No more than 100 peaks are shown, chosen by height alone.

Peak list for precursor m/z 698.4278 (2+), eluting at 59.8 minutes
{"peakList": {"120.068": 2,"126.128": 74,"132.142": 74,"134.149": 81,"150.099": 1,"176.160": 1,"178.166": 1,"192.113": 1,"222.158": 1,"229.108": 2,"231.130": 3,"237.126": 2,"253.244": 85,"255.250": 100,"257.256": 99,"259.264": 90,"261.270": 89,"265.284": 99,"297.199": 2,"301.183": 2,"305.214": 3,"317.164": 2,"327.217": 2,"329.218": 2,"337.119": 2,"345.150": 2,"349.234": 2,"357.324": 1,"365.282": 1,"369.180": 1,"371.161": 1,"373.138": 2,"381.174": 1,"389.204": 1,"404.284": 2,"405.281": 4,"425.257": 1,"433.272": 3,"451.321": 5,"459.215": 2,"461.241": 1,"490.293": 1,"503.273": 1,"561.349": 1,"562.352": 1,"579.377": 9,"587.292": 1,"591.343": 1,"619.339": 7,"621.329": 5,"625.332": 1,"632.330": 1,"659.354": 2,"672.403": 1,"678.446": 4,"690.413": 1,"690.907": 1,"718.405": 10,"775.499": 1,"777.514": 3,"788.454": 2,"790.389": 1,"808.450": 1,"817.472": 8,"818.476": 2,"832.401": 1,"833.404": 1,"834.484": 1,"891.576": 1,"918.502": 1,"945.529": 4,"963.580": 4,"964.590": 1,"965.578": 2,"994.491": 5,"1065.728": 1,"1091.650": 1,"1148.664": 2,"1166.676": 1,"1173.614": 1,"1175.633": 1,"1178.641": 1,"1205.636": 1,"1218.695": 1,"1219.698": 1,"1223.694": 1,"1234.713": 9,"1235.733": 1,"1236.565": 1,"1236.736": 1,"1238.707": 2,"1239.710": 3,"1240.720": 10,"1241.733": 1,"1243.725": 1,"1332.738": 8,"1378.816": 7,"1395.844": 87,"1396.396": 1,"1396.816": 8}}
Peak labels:
reporter ion: 126.128
reporter ion: 132.142
reporter ion: 134.149
tag ion: 305.214
a1: 405.281
b1: 433.272
y1: 451.321
b2: 490.293
y2: 579.377
a3: 591.343
b3: 619.339
y3: 678.446
a4: 690.413
b4: 718.405
y4: 777.514
b5: 817.472
b5 M+1: 818.476
b6: 945.529
y6: 963.580
y6 M+1: 964.590
precursor: 1395.844
Proposed peptides:
#1 [TMTpro]-QGEVVQK[TMTpro] | fairly confident, 90%
Modifications: a TMTpro tag on the N-terminus and a TMTpro tag on K7
Calculated mass: 1394.8379 Da
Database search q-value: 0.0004
Measured neutral mass: 1394.841 Da
Residues whose order the peaks leave open: none

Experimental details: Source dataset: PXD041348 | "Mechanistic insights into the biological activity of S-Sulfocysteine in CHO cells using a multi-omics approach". The sample was prepared from Cricetulus griseus. Experimental condition: run type: fraction series; strain: CHO-K1 GS; material: cells; extract: tryptic peptides, high pH reversed-phase fraction; fraction: fraction 2. Proteolysis: trypsin. Mass spectrometer used: timsTOF Pro.